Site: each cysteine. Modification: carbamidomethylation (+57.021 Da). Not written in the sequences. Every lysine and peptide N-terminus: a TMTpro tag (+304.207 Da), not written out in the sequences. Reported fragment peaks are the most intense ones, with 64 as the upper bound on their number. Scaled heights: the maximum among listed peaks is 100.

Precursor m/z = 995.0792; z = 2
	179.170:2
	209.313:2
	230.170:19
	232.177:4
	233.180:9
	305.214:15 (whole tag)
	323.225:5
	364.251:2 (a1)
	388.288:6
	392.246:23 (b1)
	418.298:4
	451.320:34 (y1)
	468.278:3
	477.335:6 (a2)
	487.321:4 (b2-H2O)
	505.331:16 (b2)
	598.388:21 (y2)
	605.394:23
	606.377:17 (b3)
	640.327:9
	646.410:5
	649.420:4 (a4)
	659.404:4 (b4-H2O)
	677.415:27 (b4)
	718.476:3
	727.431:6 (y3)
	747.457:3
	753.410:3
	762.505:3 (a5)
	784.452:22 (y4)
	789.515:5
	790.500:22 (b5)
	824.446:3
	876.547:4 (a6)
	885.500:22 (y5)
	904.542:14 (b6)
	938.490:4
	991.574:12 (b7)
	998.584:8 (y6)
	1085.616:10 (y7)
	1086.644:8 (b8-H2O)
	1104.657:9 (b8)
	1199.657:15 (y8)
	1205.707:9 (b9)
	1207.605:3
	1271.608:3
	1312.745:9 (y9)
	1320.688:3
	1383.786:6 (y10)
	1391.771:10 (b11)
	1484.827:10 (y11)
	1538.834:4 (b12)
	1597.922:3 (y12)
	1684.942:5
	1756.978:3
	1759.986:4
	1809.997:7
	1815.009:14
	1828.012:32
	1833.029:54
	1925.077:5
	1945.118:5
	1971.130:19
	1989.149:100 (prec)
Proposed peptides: {"SITALNSLTGEFK": "99%"}
Modified residues: only the fixed ones
Calculated monoisotopic mass: 1988.1439 Da
Intensity explained: 64%
Bond coverage: 12 of 12
Protein's organism: Python bivittatus
Precursor neutral mass: 1988.144 Da
Cleavage: one end was not made by the enzyme

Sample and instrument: The sample was sourced from Python bivittatus. Experimental condition: material: heart ventricle tissue; mixed: pooled feeding timepoints (TMT multiplex). Enzyme: trypsin. These spectra were measured on Q Exactive HF-X. Where isotope peaks gave a fragment's charge, it was converted to its singly charged m/z.